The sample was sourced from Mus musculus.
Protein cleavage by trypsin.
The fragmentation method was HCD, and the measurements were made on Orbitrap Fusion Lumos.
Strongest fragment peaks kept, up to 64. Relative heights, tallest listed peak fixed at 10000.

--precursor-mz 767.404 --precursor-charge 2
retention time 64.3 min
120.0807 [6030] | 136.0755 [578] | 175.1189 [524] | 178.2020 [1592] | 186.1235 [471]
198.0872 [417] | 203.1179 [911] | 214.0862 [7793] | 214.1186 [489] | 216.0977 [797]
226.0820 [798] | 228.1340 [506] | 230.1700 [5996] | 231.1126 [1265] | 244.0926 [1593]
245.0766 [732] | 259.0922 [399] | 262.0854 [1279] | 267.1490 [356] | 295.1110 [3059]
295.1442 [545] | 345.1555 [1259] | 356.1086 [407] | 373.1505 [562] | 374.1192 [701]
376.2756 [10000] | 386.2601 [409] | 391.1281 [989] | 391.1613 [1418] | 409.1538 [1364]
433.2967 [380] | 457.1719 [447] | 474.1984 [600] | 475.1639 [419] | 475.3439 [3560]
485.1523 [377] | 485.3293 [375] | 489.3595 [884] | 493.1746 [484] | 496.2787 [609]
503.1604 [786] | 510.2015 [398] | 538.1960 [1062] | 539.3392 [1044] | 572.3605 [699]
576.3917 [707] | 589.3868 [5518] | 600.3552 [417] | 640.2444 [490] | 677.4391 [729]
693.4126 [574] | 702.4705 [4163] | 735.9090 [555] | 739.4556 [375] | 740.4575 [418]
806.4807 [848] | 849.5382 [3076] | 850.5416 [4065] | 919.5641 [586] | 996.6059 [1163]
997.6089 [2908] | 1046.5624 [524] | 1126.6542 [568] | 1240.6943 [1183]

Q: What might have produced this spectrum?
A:
- FM(+15.99)NEFFLNVK(+229.16): secure

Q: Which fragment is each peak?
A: 120.0807 is immonium F, 186.1235 is int. NV-CO, 214.1186 is int. NV, 216.0977 is int. NE-CO, 226.0820 is int. NE-H2O, 228.1340 is int. LN, 230.1700 is whole tag, 231.1126 is b(2)-CH4SO+, 244.0926 is int. NE, 262.0854 is int. M(+15.99)N, 267.1490 is int. FF-CO, 295.1110 is b(2)+, 295.1442 is int. FF, 345.1555 is b(3)-CH4SO+, 373.1505 is int. NEF-H2O, 376.2756 is y(1)+, 391.1281 is int. M(+15.99)NE, 391.1613 is int. NEF, 409.1538 is b(3)+, 474.1984 is b(4)-CH4SO+, 475.3439 is y(2)+, 510.2015 is a(4)+, 538.1960 is b(4)+, 572.3605 is y(3)-NH3+, 589.3868 is y(3)+, 702.4705 is y(4)+, 849.5382 is y(5)+, 996.6059 is y(6)+

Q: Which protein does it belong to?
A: Cysteine--tRNA ligase, cytoplasmic (Cars1, Q9ER72), residues 541 to 550.